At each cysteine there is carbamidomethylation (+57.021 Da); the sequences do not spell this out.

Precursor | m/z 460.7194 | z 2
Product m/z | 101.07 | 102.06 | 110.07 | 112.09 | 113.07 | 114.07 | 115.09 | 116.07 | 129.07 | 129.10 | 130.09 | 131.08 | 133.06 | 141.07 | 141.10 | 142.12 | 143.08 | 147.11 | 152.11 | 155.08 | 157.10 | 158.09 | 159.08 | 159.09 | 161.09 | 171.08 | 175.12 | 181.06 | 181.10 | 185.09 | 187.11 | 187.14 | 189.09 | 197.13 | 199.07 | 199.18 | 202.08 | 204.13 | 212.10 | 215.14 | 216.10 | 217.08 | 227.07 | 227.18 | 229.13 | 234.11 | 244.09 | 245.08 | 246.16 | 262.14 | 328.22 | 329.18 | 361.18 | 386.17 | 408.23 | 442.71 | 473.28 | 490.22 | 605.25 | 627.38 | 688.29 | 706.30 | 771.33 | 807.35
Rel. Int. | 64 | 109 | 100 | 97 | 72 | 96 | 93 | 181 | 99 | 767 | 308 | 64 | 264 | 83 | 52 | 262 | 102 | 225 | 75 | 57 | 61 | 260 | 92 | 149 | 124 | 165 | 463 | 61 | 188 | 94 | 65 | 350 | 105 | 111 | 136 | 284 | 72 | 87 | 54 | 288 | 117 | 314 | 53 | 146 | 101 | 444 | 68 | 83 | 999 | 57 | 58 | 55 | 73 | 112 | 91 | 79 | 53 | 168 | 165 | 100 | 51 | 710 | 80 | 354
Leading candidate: ITTDEDAR 99%
PTMs: none
Calculated mass: 919.4247 Da
Intensity explained: 39%
Bond coverage: 7 of 7
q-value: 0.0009
What each peak is: 175.12 -> y1+; 246.16 -> y2+; 361.18 -> y3+; 490.22 -> y4+; 605.25 -> y5+; 706.30 -> y6+; 807.35 -> y7+; 215.14 -> b2+; 158.09 -> y1-NH3+; 229.13 -> y2-NH3+; 688.29 -> y6-H2O+; 197.13 -> b2-H2O+; 187.14 -> a2+; 102.06 -> E immonium; 112.09 -> R-NH3 immonium

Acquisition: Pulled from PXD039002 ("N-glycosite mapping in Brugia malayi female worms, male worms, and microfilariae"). Organism(s): Brugia malayi. Sample details: material: microfilariae; time: microfilariae; treatment: PNGase F deglycosylation in 18O water; extract: total tryptic peptides (no enrichment). Cleaved with trypsin. Measured on Q Exactive (HCD).